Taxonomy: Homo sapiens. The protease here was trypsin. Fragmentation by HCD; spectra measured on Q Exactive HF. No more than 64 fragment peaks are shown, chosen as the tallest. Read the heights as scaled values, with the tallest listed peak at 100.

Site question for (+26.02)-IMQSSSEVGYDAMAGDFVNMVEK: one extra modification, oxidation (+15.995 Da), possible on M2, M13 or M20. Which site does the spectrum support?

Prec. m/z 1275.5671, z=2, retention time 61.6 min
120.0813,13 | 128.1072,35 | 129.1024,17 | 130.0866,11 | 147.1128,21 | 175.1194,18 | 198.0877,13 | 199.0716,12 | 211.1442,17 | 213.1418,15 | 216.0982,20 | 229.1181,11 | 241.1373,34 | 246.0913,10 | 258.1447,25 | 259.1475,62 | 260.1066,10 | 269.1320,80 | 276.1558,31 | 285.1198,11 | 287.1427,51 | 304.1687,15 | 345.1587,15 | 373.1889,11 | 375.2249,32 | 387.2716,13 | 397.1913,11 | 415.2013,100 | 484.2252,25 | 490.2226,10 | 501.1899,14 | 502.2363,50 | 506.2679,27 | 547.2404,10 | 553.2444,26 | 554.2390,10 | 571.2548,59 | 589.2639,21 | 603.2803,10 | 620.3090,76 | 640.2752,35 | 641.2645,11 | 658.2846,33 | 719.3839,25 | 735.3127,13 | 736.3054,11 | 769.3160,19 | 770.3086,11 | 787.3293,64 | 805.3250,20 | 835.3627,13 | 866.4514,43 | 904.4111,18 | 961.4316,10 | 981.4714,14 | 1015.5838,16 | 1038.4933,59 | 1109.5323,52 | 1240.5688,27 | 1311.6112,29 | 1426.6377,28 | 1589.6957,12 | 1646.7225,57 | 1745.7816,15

(+26.02)-IM(+15.99)QSSSEVGYDAMAGDFVNMVEK, with M2 as the site. b2 at 287.1427, b3 at 415.2013 and y15 at 1646.7225: consistent with M2, not with M13. M2 accounts for b3 at 415.2013, y5 at 620.3090 and y9 at 1038.4933, which M20 cannot do.

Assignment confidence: strong
Fragment ions: b3 (415.2013) | b2-H2O (269.1320) | y5 (620.3090) | b7-H2O (787.3293) | a2 (259.1475) | b5-H2O (571.2548) | y9 (1038.4933) | y15 (1646.7225) | y10 (1109.5323) | b2 (287.1427) | b4 (502.2363) | y7 (866.4514) | b6-H2O (658.2846) | y3 (375.2249) | y2 (276.1558) | y12 (1311.6112) | y13 (1426.6377) | y4 (506.2679) | y11 (1240.5688) | b4-H2O (484.2252) | y2-H2O (258.1447) | y6 (719.3839) | b5 (589.2639) | y1 (147.1128) | internal QS (216.0982) | b8 (904.4111) | y1-H2O (129.1024) | internal VNM (345.1587) | y16 (1745.7816) | y8 (981.4714) | imm. F (120.0813) | internal QS-H2O (198.0877) | y14 (1589.6957) | y1-NH3 (130.0866) | b3-H2O (397.1913) | internal EV (229.1181) | y5-NH3 (603.2803) | internal NM (246.0913) | internal MAG (260.1066) | b9 (961.4316)